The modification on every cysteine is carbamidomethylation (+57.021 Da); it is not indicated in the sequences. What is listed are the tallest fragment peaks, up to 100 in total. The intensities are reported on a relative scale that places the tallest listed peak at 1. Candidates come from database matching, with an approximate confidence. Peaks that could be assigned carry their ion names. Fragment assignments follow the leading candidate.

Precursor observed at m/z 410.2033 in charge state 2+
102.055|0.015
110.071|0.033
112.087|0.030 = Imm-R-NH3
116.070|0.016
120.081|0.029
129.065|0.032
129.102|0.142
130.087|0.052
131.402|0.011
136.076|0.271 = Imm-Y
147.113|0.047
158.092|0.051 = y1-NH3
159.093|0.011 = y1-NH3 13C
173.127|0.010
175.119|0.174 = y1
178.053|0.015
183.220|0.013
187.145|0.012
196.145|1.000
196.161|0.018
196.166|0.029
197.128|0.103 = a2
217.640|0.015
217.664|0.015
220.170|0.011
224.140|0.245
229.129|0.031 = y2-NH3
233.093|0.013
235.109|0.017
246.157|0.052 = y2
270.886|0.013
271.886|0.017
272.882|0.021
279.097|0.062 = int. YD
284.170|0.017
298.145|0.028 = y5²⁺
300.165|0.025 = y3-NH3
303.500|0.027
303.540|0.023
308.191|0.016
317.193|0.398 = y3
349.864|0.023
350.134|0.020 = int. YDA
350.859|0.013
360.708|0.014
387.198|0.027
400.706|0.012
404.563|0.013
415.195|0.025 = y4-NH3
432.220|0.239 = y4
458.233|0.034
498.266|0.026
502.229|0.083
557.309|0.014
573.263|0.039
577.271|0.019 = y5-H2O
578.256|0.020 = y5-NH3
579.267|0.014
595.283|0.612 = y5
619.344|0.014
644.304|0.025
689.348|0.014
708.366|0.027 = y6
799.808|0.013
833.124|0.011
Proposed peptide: [Gln->pyro-Glu]-QIYDAAR
Assignment confidence: confident, 99%
PTMs: cyclisation to pyroglutamate on the N-terminus; Formula: C36H54N10O12; Matched intensity: 49%; Bonds covered: 6 of 6; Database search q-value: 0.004; From protein: Type II secretion system protein (KB449_05070, A0ABT6TDA9); Location: 60-66; Neutral mass: 818.392 Da

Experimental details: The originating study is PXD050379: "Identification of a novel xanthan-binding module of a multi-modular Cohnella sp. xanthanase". In terms of species, the sample is from Cohnella sp. Conditions of this sample: strain: 56 VKM B-36720; genome: JAZDQE000000000; material: culture supernatant (secretome); extract: in-gel tryptic digest. Peptides were generated by digestion with trypsin. Fragment spectra were generated by HCD and measured on Q Exactive HF.